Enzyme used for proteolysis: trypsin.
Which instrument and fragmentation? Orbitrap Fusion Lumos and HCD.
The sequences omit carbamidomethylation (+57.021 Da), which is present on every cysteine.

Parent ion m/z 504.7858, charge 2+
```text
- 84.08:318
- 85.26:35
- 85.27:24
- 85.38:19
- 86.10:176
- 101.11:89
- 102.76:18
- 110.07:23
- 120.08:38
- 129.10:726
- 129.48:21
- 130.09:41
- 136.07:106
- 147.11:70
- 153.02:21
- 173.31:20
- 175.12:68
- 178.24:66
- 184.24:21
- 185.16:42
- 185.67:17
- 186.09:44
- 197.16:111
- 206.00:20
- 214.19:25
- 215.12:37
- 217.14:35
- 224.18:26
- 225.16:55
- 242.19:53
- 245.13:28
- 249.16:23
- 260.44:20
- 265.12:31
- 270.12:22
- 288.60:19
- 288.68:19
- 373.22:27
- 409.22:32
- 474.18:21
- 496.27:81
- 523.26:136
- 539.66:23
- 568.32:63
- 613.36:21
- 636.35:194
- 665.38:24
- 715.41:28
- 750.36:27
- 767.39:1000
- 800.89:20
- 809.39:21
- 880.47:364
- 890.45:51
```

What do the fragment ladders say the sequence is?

Taking the precursor at m/z 504.7858 with its charge of 2+, we get a neutral mass of 1007.557 Da.

y series, C-terminal residue first, counted from water plus a proton (19.018):
y1 175.12: +156.10 = R
y3 409.22: +234.10 = a mass that would fit A + Y, or F + S, or H + P
y4 523.26: +114.04 = N
y5 636.35: +113.09 = L/I
y6 767.39: +131.04 = M
y7 880.47: +113.08 = L/I
Mass difference, last y ion to MH+: 128.09 = K

b ions, from the N-terminus, starting at a proton (1.007):
b2 242.19: +241.18 = a mass that would fit K + L/I
b3 373.22: +131.03 = M

What the steps support is KLMLN[234.10]R; they leave the rest open. L stands for leucine or isoleucine, which have the same mass.

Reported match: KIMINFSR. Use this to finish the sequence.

234.10 Da is FS, whose residues add up to 234.100.
Calculated mass 1007.559 Da; observed 1007.557 Da.

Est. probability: 0.99
Interpreted peaks:
y6	767.39
y7	880.47
Imm-K-NH3	84.08
y5	636.35
Imm-L/I	86.10
y4	523.26
a1	101.11
parent-NH3^2+	496.27
y1	175.12
b2-NH3	225.16
b2	242.19
Imm-F	120.08
int(IM-CO)	217.14
y3	409.22
int(IM)	245.13
y6-NH3	750.36
b3	373.22
b2-H2O	224.18
a2	214.19